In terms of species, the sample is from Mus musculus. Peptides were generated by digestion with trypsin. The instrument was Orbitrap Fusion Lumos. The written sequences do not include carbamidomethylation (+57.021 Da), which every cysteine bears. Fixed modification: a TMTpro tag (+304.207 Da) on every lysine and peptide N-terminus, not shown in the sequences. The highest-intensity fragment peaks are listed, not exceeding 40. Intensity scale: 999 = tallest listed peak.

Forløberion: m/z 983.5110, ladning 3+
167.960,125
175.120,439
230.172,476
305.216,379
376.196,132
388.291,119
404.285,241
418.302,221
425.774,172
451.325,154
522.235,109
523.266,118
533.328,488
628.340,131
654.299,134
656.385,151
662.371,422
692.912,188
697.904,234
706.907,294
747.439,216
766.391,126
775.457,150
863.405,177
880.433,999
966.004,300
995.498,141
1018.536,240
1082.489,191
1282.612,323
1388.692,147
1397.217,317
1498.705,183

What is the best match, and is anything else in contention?
1. LDELQDKSESLSDNATAFSNR - 0.99

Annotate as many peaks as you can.
175.120 is y1, 305.216 is whole tag, 376.196 is y3, 418.302 is b1, 523.266 is y4, 533.328 is b2, 662.371 is b3, 766.391 is y7, 775.457 is b4, 863.405 is y8-NH3, 880.433 is y8, 966.004 is y15++, 1018.536 is b6, 1082.489 is y10, 1282.612 is y12, 1498.705 is y14

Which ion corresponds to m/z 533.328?
m/z 533.328 is due to b2, that is, the first 2 residues (LD), charge 1+.

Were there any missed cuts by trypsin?
1 altogether: after K7.

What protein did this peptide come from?
Vesicle-associated membrane protein 4 (Vamp4, O70480), residues 81 to 101.

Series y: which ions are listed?
y1, y3, y4, y7, y8, y10, y12, y14 and y15.